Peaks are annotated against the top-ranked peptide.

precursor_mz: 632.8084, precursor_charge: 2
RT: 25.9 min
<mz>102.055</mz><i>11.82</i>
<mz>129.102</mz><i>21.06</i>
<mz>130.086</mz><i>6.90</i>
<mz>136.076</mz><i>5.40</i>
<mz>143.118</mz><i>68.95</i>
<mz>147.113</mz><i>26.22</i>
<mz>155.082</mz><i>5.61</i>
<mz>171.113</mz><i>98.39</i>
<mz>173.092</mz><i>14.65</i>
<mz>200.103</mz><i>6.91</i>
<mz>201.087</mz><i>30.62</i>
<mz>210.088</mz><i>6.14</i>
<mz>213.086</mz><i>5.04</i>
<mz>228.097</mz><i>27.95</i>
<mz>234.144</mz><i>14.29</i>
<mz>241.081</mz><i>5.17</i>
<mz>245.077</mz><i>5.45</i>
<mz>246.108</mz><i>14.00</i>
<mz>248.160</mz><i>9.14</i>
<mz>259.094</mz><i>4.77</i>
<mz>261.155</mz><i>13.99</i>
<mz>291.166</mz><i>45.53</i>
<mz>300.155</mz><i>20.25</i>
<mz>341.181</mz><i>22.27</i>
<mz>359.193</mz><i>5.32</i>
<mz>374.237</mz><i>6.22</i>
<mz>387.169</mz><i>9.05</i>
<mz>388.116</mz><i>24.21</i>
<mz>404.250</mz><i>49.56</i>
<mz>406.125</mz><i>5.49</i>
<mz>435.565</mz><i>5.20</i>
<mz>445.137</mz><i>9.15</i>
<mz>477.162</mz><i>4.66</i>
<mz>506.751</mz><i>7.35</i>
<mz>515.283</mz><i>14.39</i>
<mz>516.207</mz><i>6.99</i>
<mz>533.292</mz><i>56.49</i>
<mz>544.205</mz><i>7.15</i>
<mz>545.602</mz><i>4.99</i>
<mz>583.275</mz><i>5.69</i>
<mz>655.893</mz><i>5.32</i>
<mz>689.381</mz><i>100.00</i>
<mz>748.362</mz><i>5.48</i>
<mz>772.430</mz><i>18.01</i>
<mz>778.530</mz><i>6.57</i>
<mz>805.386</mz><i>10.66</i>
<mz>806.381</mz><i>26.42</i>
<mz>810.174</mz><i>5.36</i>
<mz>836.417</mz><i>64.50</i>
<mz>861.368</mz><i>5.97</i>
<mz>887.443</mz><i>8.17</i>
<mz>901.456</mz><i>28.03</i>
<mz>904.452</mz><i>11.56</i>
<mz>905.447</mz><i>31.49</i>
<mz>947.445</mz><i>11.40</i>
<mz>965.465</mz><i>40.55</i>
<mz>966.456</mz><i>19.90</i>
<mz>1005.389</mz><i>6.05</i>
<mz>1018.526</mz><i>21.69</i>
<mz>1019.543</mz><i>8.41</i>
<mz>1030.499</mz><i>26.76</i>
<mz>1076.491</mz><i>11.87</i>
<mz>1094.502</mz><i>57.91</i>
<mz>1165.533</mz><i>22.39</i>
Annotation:
147.113: y1
234.144: y2
291.166: y3
404.250: y4
533.292: y5
689.381: y7
836.417: y8
965.465: y9
1094.502: y10
1165.533: y11
583.275: y11++
171.113: b2
300.155: b3
861.368: b8
129.102: y1-H2O
130.086: y1-NH3
515.283: y5-H2O
901.456: y9-CH4SO
947.445: y9-H2O
1030.499: y10-CH4SO
1076.491: y10-H2O
143.118: a2
173.092: AE-CO internal
201.087: AE internal
241.081: EE-H2O internal
259.094: EE internal
388.116: EEM(ox)-H2O internal
406.125: EEM(ox) internal
477.162: AEEM(ox) internal
102.055: imm. E
Best candidate: VAEEM(ox)GVELGSK (almost certain, 99%)
Chemical formula: C52H89N13O21S; Precursor mass error: +0.5 ppm; Explained intensity: 71%; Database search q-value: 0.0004; Measured neutral mass: 1263.602 Da; Order not fixed by the main ion series: G6-V7

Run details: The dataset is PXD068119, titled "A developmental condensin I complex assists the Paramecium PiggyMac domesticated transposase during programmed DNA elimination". The sample comes from Paramecium tetraurelia. Proximity-labelled proteins separated in gel; plugs destained, reduced (DTT), alkylated (IAA), trypsin digested, ZipTip desalted; nano-LC C18 98-min gradient on Q Exactive Plus, positive mode, Top20 HCD DDA. Protein cleavage by trypsin.